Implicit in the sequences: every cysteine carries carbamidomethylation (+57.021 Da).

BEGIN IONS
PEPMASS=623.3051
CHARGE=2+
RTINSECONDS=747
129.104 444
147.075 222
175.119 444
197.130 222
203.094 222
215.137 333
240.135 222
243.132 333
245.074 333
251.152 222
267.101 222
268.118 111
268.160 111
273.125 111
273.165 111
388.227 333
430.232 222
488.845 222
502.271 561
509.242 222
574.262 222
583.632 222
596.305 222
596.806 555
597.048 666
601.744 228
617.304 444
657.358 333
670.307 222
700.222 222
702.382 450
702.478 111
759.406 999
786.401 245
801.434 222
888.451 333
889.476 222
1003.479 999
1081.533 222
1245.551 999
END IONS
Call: ELDEGSINNVR
P(correct): 99%
Also possible: nothing close
Elemental formula: C50H84N16O21
Mass error: -3.2 ppm
Bond coverage: 7 of 10
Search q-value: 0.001
Ion assignments:
175.119  y1
388.227  y3
502.271  y4
702.382  y6
759.406  y7
888.451  y8
1003.479  y9
243.132  b2
215.137  a2

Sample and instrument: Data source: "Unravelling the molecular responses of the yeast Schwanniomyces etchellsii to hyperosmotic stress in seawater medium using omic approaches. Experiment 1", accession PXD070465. Sample details: organism: Schwanniomyces etchellsii; strain: CECT 11406; material: yeast cells. Proteins were cut into peptides with trypsin. Acquisition instrument: TripleTOF 6600+.